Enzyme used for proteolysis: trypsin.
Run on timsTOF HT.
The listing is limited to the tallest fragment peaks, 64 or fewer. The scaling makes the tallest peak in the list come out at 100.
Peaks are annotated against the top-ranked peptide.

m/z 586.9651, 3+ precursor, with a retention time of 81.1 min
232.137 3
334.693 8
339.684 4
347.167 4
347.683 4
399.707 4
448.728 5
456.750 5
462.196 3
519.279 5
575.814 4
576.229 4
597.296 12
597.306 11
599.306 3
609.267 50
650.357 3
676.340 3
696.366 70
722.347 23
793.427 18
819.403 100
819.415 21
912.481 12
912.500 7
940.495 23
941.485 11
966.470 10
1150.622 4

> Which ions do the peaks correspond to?
y2 232.137
y3 347.167
y4 462.196
y5 609.267
y6 722.347
y7 819.403
y8 966.470
b5 597.296
b6 696.366
b7 793.427
b8 940.495
b9^2 519.279
b10 1150.622
b10^2 575.814
b6-H2O^2 339.684
a8 912.500

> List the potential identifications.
{"LDRPDVPFPLFDN[Deamidated]GR": "confident"}

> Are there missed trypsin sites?
Missed sites: 0.

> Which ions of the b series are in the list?
b5, b6, b7, b8, b9 and b10.

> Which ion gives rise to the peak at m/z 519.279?
For m/z 519.279, the assignment is b9^2: the first 9 residues (LDRPDVPFP), charge 2+.